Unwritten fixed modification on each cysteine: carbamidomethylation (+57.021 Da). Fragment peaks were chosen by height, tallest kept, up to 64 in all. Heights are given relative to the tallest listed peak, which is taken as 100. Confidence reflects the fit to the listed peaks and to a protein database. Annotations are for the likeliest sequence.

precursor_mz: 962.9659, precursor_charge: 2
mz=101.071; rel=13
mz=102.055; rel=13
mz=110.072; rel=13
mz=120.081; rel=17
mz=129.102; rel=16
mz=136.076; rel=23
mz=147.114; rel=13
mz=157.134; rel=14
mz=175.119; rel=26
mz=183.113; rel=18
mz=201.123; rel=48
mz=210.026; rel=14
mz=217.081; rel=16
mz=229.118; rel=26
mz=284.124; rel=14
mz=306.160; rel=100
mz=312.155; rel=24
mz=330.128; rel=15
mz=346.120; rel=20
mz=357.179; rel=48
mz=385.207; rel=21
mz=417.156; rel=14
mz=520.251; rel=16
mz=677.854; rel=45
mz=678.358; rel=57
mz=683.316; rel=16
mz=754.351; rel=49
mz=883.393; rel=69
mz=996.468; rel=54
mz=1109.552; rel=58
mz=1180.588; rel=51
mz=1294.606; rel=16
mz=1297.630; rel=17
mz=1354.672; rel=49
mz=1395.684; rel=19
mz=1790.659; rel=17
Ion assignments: y_1 +R = 175.119 | y_2 +M = 306.160 | y_4 +VD = 520.251 | y_5 +Y = 683.316 | y_6 +A = 754.351 | y_7 +E = 883.393 | y_8 +I = 996.468 | y_9 +L = 1109.552 | y_10 +A = 1180.588 | y_12 +SQ = 1395.684 | b_2 +LS = 201.123 | b_2-18 = 183.113 | b_3-18 = 312.155 | int(SE) = 217.081 | int(EEA) = 330.128 | int(SEE) = 346.120 | int(SEEA) = 417.156 | Imm-Q = 101.071 | Imm-E = 102.055 | Imm-Y = 136.076
Interpretation: LSEEASQALIEAYVDMR - 99%
Modifications: none | Calculated mass: 1923.9248 Da | Neutral mass: 1923.917 Da

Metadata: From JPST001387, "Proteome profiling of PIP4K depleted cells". Source species: Homo sapiens. Enzymatic digestion was performed using trypsin. The instrument in this experiment was Q Exactive.